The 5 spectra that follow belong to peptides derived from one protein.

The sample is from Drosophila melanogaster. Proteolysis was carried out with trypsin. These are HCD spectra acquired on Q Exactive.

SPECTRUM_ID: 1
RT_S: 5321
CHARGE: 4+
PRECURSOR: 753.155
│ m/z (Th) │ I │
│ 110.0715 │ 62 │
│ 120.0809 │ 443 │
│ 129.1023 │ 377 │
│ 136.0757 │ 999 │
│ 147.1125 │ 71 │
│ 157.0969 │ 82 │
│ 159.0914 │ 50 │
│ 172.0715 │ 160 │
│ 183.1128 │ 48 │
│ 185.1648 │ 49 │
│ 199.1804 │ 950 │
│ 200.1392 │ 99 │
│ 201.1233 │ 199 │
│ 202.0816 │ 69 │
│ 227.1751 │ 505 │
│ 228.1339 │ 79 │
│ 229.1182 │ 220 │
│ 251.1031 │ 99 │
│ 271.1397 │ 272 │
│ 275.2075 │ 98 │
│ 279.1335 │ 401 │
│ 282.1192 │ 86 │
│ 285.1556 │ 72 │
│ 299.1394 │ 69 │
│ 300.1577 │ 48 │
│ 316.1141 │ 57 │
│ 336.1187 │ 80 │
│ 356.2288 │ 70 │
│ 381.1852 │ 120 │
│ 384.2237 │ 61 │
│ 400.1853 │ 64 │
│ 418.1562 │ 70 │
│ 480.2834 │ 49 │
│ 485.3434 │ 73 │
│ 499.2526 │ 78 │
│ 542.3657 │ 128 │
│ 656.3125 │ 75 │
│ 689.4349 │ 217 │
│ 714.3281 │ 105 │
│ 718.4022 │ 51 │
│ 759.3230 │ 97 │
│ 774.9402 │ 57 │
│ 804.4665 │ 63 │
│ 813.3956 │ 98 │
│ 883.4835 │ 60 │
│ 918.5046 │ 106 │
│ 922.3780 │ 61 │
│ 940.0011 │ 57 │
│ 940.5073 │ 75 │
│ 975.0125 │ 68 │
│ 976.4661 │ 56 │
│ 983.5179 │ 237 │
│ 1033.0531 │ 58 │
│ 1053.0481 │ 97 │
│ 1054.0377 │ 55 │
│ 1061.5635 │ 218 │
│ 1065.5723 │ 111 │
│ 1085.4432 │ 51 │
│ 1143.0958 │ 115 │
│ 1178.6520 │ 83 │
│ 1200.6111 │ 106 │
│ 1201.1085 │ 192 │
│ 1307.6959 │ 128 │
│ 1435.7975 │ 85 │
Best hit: LIVGNLDYGVSNTDIKELFNDFGPIKK (almost certain)
Fragment assignments: imm F (120.0809) | y1-H2O+ (129.1023) | imm Y (136.0757) | y1+ (147.1125) | internal-VG (157.0969) | internal-GN (172.0715) | a2+ (199.1804) | internal-NL-CO (200.1392) | internal-LD-CO (201.1233) | internal-SN (202.0816) | b2+ (227.1751) | internal-NL (228.1339) | internal-LD (229.1182) | internal-VGN (271.1397) | y2+ (275.2075) | internal-GNL (285.1556) | internal-DYG (336.1187) | internal-IVGN (384.2237) | internal-GNLD (400.1853) | internal-SNTD (418.1562) | b5-NH3+ (480.2834) | y4+ (485.3434) | y5+ (542.3657) | y6+ (689.4349) | y12++ (718.4022) | y13++ (774.9402) | y7+ (804.4665) | y8+ (918.5046) | y16++ (940.0011) | y16++ iso1 (940.5073) | y17-NH3++ (975.0125) | y17++ (983.5179) | y18++ (1033.0531) | y19-NH3++ (1053.0481) | y19++ (1061.5635) | y9+ (1065.5723) | y20++ (1143.0958) | y10+ (1178.6520) | y21++ (1200.6111) | y21++ iso1 (1201.1085) | y11+ (1307.6959) | y12+ (1435.7975)

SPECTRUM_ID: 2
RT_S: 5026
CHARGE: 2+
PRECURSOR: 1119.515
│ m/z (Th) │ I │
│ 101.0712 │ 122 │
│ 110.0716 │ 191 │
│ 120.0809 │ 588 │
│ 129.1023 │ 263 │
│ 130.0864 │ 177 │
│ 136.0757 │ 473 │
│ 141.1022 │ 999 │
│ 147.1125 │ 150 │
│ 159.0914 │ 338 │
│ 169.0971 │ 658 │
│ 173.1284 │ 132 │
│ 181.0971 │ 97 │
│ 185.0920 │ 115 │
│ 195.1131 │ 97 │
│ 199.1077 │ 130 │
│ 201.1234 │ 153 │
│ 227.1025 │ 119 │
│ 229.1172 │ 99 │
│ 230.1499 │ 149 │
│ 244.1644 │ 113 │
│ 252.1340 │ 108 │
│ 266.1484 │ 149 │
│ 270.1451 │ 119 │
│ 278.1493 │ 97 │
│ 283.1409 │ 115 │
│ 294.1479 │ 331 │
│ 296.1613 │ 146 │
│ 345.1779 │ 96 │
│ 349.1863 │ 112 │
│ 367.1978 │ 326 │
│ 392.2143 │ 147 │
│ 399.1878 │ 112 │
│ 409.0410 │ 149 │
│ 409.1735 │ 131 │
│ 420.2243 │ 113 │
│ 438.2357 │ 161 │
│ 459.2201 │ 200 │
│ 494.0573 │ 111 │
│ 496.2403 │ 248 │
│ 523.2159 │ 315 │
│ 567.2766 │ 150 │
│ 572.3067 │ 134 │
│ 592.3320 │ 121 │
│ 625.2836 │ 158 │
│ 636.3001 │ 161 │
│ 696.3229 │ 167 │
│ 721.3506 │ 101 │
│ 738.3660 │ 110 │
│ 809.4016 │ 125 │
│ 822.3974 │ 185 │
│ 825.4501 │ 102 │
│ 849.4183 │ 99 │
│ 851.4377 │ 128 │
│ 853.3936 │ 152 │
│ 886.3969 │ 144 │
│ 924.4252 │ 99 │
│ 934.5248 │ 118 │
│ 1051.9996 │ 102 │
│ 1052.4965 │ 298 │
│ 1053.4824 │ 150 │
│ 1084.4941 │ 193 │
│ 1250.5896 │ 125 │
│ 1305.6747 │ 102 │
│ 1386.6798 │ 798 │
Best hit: APPTAEELDAELDSYINDM[Oxidation]K (almost certain)
Fragment assignments: y1-H2O+ (129.1023) | y1-NH3+ (130.0864) | imm Y (136.0757) | a2+ (141.1022) | y1+ (147.1125) | b2+ (169.0971) | y2-CH4SO+ (230.1499) | internal-PTA-H2O (252.1340) | b3+ (266.1484) | internal-PTA (270.1451) | internal-PPT-H2O (278.1493) | y2+ (294.1479) | internal-PPT (296.1613) | y3-CH4SO+ (345.1779) | b4-H2O+ (349.1863) | b4+ (367.1978) | internal-PTAE (399.1878) | y3+ (409.1735) | b5-H2O+ (420.2243) | b5+ (438.2357) | y4-CH4SO+ (459.2201) | internal-PPTAE (496.2403) | y4+ (523.2159) | b6+ (567.2766) | y5-CH4SO+ (572.3067) | internal-PPTAEE (625.2836) | y5+ (636.3001) | b7+ (696.3229) | b8+ (809.4016) | y7-CH4SO+ (822.3974) | y7+ (886.3969) | b9+ (924.4252) | y11-CH4SO+ (1250.5896)

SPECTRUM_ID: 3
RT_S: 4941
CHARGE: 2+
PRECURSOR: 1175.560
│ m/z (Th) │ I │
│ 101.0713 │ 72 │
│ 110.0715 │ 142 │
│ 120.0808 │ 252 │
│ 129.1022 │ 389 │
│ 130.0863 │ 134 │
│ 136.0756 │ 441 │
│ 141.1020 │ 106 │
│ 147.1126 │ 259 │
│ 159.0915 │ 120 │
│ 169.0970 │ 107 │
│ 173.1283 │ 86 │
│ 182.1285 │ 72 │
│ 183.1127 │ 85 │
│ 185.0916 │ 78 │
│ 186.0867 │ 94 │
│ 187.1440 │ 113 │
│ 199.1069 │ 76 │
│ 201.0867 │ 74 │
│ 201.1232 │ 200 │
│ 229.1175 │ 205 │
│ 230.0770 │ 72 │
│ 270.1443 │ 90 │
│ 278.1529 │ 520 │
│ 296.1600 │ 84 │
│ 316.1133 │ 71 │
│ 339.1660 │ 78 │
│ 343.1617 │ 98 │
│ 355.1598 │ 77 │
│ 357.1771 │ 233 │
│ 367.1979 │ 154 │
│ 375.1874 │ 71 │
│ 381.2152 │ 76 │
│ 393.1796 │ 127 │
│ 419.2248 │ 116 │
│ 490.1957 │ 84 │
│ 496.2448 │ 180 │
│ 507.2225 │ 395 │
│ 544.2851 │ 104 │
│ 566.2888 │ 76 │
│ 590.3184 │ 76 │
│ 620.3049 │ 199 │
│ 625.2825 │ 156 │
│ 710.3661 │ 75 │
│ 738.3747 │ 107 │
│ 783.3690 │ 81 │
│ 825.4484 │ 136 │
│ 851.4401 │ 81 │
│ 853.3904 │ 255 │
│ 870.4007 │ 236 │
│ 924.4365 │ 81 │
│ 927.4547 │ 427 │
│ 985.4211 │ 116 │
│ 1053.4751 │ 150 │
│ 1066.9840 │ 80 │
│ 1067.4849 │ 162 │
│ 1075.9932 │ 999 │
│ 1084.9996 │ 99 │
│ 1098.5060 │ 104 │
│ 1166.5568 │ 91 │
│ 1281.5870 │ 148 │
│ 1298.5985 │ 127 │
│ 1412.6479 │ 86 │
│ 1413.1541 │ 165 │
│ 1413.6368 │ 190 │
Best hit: KAPPTAEELDAELDSYINDMK (almost certain)
Fragment assignments: y1-H2O+ (129.1022) | y1-NH3+ (130.0863) | imm Y (136.0756) | internal-AP-CO (141.1020) | y1+ (147.1126) | internal-AP (169.0970) | b2-H2O+ (182.1285) | b2-NH3+ (183.1127) | internal-PT (199.1069) | internal-AE (201.0867) | internal-LD-CO (201.1232) | internal-LD (229.1175) | internal-ND (230.0770) | internal-PTA (270.1443) | y2+ (278.1529) | internal-PPT (296.1600) | internal-DAE (316.1133) | internal-IND (343.1617) | internal-APPT (367.1979) | y3+ (393.1796) | y4-NH3+ (490.1957) | y4+ (507.2225) | y5+ (620.3049) | internal-PPTAEE (625.2825) | y6+ (783.3690) | y7+ (870.4007) | y8+ (985.4211) | y19-H2O++ (1066.9840) | y19-NH3++ (1067.4849) | y19++ (1075.9932) | y9+ (1098.5060) | precursor-H2O++ (1166.5568) | y11+ (1298.5985)

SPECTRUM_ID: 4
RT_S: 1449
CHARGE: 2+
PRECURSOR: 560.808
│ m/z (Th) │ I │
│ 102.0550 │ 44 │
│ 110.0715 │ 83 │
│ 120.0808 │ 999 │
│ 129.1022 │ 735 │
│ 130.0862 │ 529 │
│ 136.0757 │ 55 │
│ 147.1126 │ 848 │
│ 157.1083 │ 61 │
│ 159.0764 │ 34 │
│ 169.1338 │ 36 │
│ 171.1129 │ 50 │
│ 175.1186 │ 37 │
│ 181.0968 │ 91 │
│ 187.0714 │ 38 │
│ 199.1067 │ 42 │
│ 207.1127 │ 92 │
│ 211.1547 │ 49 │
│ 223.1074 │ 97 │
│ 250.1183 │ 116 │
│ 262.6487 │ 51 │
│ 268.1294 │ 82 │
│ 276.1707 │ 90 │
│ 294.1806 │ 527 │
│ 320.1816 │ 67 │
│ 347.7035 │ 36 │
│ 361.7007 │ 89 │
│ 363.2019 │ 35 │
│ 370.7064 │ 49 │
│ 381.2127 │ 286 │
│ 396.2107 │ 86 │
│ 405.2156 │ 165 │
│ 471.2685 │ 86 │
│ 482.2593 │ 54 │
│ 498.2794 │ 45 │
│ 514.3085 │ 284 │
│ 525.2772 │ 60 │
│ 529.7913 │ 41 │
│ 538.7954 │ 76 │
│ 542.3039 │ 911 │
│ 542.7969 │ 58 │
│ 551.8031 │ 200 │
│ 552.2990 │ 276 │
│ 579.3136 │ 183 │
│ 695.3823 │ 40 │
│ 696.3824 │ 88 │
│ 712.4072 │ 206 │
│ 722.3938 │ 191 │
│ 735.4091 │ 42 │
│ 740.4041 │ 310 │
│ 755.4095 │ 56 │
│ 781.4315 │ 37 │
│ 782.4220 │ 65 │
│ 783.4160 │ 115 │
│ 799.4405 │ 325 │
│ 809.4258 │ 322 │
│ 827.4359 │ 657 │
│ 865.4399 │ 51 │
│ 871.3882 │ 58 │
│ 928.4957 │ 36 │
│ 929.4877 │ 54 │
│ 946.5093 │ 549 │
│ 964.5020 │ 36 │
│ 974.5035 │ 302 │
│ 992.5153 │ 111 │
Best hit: RVGGTAPTSFK (almost certain)
Fragment assignments: imm F (120.0808) | y1-H2O+ (129.1022) | y1-NH3+ (130.0862) | y1+ (147.1126) | internal-GT (159.0764) | internal-PT-CO (171.1129) | internal-PT-H2O (181.0968) | internal-PT (199.1067) | b6-H2O++ (262.6487) | y2-H2O+ (276.1707) | y2+ (294.1806) | b7++ (320.1816) | b8-H2O++ (361.7007) | y3-H2O+ (363.2019) | b8++ (370.7064) | y3+ (381.2127) | b9-H2O++ (405.2156) | b5+ (471.2685) | y4+ (482.2593) | a6+ (514.3085) | b6-NH3+ (525.2772) | b6+ (542.3039) | precursor-H2O++ (551.8031) | precursor-NH3++ (552.2990) | y5+ (579.3136) | a8+ (712.4072) | b8-H2O+ (722.3938) | b8+ (740.4041) | a9+ (799.4405) | b9-H2O+ (809.4258) | b9+ (827.4359) | y9+ (865.4399) | a10+ (946.5093) | y10+ (964.5020) | b10+ (974.5035)

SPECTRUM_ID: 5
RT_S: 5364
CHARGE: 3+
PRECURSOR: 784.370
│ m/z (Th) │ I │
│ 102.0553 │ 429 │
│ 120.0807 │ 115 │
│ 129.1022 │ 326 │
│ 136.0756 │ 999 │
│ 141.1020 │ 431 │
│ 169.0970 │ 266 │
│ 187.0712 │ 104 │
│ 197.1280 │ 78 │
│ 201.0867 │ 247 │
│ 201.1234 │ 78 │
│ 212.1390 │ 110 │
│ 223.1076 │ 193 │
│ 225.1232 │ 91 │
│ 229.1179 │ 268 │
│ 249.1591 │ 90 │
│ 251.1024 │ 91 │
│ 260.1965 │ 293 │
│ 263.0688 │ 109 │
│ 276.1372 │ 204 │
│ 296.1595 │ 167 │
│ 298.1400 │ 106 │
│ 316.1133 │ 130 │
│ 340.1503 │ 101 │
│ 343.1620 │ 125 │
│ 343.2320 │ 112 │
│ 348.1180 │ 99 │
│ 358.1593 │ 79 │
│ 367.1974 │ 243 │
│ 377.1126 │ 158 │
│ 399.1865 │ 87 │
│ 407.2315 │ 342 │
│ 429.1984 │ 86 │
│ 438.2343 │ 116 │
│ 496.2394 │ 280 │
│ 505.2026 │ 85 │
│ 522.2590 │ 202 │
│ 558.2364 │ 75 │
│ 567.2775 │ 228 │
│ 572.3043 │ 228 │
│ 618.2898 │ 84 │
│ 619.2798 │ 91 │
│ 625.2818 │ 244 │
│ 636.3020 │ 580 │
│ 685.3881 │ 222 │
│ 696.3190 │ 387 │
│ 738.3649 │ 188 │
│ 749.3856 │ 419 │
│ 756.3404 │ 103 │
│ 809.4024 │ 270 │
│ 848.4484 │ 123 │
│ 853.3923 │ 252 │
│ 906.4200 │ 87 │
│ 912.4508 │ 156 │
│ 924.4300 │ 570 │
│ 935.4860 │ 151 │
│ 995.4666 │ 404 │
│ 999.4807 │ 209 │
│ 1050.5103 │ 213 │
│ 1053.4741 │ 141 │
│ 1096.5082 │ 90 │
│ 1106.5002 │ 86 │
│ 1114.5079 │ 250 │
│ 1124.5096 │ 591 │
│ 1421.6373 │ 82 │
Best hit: APPTAEELDAELDSYINDM[Oxidation]KI (almost certain)
Fragment assignments: imm E (102.0553) | imm Y (136.0756) | a2+ (141.1020) | b2+ (169.0970) | internal-DA (187.0712) | internal-AE (201.0867) | internal-LD-CO (201.1234) | internal-SY-CO (223.1076) | internal-LD (229.1179) | internal-SY (251.1024) | y2+ (260.1965) | internal-DM[Oxidation] (263.0688) | internal-M[Oxidation]K (276.1372) | internal-PPT (296.1595) | internal-DAE (316.1133) | internal-ELD-H2O (340.1503) | internal-IND (343.1620) | y3-CH4SO+ (343.2320) | internal-ELD (358.1593) | b4+ (367.1974) | internal-NDM[Oxidation] (377.1126) | internal-PTAE (399.1865) | y3+ (407.2315) | internal-ELDA (429.1984) | b5+ (438.2343) | internal-PPTAE (496.2394) | y4+ (522.2590) | b6+ (567.2775) | y5-CH4SO+ (572.3043) | y5-H2O+ (618.2898) | y5-NH3+ (619.2798) | internal-PPTAEE (625.2818) | y5+ (636.3020) | y6-CH4SO+ (685.3881) | b7+ (696.3190) | y6+ (749.3856) | b8+ (809.4024) | y7-CH4SO+ (848.4484) | b9-H2O+ (906.4200) | y7+ (912.4508) | b9+ (924.4300) | y8-CH4SO+ (935.4860) | b10+ (995.4666) | y8+ (999.4807) | y9-CH4SO+ (1050.5103) | a11+ (1096.5082) | b11-H2O+ (1106.5002) | y9+ (1114.5079) | b11+ (1124.5096) | b14-H2O+ (1421.6373)

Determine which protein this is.
LD24793p (Ref1, Q9V3E7).

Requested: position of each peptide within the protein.
LIVGNLDYGVSNTDIKELFNDFGPIKK (111-137), RVGGTAPTSFK (203-213), KAPPTAEELDAELDSYINDMK (245-265), APPTAEELDAELDSYINDMK (246-265), APPTAEELDAELDSYINDMKI (246-266).

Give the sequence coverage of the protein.
Sequence coverage: 60/266 residues, 23%.